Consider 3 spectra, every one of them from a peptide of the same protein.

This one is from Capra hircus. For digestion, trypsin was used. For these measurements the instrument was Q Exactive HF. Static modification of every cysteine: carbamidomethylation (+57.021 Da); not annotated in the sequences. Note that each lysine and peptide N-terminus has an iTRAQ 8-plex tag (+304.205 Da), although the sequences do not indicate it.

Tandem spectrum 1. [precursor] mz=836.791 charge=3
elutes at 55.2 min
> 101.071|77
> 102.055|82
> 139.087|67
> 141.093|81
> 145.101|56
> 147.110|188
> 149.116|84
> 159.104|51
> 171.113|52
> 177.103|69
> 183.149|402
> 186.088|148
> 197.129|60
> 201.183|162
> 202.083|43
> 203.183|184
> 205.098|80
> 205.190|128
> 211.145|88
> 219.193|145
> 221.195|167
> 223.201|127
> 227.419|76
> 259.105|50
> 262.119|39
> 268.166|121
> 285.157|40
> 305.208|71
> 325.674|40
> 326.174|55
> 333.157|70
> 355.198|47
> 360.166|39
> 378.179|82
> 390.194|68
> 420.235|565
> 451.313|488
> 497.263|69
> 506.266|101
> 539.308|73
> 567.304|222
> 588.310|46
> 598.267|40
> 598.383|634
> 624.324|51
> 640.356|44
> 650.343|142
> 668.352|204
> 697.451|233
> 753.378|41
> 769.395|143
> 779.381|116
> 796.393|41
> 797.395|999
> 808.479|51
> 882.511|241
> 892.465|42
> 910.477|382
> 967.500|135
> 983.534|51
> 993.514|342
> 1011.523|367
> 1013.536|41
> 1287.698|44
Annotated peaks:
451.31	y1 +K
598.38	y2 +F
697.45	y3 +V
1287.70	y10
420.24	b1 +D
567.30	b2 +F
668.35	b3 +T
797.40	b4 +E
910.48	b5 +I
1011.52	b6 +T
808.48	y4-NH3
650.34	b3-H2O
779.38	b4-H2O
892.47	b5-H2O
993.51	b6-H2O
539.31	a2
640.36	a3
769.40	a4
983.53	a6
171.11	int IG
177.10	int GF-CO
183.15	int PI-CO
186.09	int GQ
202.08	int GSG
205.10	int GF
211.15	int PI
262.12	int GGF
268.17	int PIG
355.20	int PIGS
101.07	Imm-Q
102.06	Imm-E
305.21	intact tag
Possible identities:
#1 DFTEITPIGSGGFGQVFK (99%)

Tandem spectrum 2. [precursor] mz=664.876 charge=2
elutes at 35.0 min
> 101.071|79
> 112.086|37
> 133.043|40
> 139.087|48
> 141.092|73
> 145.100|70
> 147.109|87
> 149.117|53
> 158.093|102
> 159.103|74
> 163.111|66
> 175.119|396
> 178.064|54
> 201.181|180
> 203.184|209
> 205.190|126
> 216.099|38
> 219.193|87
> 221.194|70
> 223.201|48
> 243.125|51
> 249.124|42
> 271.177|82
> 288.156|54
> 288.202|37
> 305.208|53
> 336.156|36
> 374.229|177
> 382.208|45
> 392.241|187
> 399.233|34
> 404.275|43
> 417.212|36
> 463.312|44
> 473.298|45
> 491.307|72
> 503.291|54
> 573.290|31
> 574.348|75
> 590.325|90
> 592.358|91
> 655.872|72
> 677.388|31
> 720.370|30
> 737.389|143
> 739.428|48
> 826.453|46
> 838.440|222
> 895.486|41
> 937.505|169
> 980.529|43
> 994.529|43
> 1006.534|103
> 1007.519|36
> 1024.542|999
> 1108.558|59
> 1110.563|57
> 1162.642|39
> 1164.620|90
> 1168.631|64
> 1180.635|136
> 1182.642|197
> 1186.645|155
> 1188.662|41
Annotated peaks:
175.12	y1 +R
288.20	y2 +L
503.29	y4 +SQ
590.33	y5 +S
737.39	y6 +F
838.44	y7 +T
937.51	y8 +V
392.24	b1 +S
491.31	b2 +V
592.36	b3 +T
739.43	b4 +F
826.45	b5 +S
158.09	y1-NH3
271.18	y2-NH3
399.23	y3-NH3
573.29	y5-NH3
720.37	y6-NH3
473.30	b2-H2O
574.35	b3-H2O
895.49	b6-H2O
463.31	a2
655.87	p-H2O 2+
216.10	int SQ
249.12	int TF
336.16	int TFS
101.07	Imm-Q
112.09	Imm-R-NH3
305.21	intact tag
Possible identities:
#1 SVTFSSQLR (99%)

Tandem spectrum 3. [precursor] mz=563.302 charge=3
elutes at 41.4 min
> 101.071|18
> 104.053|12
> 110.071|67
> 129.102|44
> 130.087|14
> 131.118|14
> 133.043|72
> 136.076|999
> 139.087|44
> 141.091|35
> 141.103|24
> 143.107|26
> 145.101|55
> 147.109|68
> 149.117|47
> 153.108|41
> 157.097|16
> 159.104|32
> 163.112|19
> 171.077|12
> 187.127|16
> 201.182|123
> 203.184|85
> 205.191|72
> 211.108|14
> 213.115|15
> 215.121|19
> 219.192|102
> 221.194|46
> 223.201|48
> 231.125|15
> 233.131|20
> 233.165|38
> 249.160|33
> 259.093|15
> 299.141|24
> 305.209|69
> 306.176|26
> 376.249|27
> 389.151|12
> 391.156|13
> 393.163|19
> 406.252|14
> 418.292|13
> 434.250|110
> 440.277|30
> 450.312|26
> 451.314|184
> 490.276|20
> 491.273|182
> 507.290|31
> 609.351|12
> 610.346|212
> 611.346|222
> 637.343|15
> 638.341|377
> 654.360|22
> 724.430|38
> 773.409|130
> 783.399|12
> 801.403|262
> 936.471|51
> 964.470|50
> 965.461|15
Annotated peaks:
451.31	y1 +K
611.35	y2 +C
306.18	y2 2+
724.43	y3 +I
434.25	b1 +E
491.27	b2 +G
638.34	b3 +F
801.40	b4 +Y
964.47	b5 +Y
783.40	b4-H2O
610.35	a3
773.41	a4
936.47	a5
133.04	Imm-C(cam)
136.08	Imm-Y
305.21	intact tag
Possible identities:
#1 EGFYYICK (99%)

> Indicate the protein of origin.
Interferon-induced, double-stranded RNA-activated protein kinase (EIF2AK2, A0A452EV64).

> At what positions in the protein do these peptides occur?
SVTFSSQLR (81-89), EGFYYICK (129-136), DFTEITPIGSGGFGQVFK (267-284).

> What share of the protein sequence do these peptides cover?
The protein has 543 residues and they cover 35 of them (6%).